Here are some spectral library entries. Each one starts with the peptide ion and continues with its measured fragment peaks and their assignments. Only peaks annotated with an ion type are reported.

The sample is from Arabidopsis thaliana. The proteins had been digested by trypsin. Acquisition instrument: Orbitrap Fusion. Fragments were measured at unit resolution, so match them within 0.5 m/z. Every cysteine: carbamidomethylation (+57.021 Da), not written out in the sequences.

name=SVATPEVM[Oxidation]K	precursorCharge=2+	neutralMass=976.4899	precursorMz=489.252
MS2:
129.2 | 16.9 y(1)-H2O
147.2 | 14.3 y(1)
159.1 | 100.0 a(2)
187.2 | 51.2 b(2)
258.2 | 15.5 b(3)
294.3 | 10.4 y(2)
310.4 | 14.9 y(5)(2+)
359.3 | 12.2 b(4)
375.2 | 6.3 y(3)-H2O
393.3 | 7.5 y(3)
480.5 | 32.0 parent-H2O(2+)
619.4 | 43.9 y(5)
620.4 | 13.3 y(5) 13C
656.4 | 6.0 a(7)
720.4 | 12.1 y(6)
773.5 | 11.5 y(7)-H2O
791.4 | 44.8 y(7)
792.4 | 20.4 y(7) 13C
END
Certainty: firm, 99%